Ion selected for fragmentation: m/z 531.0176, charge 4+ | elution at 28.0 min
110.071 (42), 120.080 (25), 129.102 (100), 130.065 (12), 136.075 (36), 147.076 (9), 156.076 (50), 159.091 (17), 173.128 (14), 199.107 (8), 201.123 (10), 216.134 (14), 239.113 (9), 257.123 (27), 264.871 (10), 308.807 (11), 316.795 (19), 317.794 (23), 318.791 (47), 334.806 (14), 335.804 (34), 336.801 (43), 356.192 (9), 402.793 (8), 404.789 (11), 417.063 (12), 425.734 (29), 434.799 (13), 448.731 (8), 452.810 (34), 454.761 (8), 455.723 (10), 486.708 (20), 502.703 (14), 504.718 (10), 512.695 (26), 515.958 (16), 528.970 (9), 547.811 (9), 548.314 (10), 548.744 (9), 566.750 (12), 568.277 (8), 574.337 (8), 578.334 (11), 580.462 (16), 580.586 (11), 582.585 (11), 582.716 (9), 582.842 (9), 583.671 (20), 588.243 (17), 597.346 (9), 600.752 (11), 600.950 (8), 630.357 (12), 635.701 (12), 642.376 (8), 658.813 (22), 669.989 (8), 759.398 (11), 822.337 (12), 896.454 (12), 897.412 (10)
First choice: LSKADYEKHKVYACEVTH (good, 90%)
Matched intensity: 21% | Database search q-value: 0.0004 | Order taken from the database: K3-V11, Y12-A13, C14-E15
Assigned peaks:
156.076: y1+
257.123: y2+
356.192: y3+
588.243: y5+
822.337: y7+
669.989: y17+++
201.123: b2+
239.113: y2-H2O+
173.128: a2+
110.071: imm(H)
136.075: imm(Y)

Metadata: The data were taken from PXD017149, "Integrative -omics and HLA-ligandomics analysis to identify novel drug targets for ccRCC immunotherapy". Sampled organism(s): Homo sapiens. Conditions of this sample: material: tumor tissue; clinical group: clear cell renal cell carcinoma; extract: HLA class II peptides (Tü39 and L243 immunoprecipitation). Note that the peptides were measured with no protease digestion. Instrument: LTQ Orbitrap, HCD.